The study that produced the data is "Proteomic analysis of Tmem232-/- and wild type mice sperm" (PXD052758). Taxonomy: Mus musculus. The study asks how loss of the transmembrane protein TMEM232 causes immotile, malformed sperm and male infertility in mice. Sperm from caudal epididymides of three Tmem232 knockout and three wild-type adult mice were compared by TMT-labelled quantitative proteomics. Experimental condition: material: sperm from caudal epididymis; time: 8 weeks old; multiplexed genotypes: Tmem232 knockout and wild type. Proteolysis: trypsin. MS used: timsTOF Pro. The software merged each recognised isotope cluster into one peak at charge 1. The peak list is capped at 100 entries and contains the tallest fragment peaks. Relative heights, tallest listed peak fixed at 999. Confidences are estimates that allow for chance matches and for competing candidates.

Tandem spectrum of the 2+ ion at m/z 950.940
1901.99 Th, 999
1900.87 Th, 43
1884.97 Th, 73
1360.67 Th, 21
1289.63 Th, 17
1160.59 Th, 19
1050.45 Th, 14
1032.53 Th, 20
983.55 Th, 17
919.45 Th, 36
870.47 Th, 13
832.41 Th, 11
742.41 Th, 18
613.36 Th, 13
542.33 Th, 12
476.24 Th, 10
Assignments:
m/z 476.24: b4
m/z 1900.87: prec
Top hit: AKEFGASEC(+57.02)ISPQDFSK, probability 0.60
Neutral mass: 1899.865 Da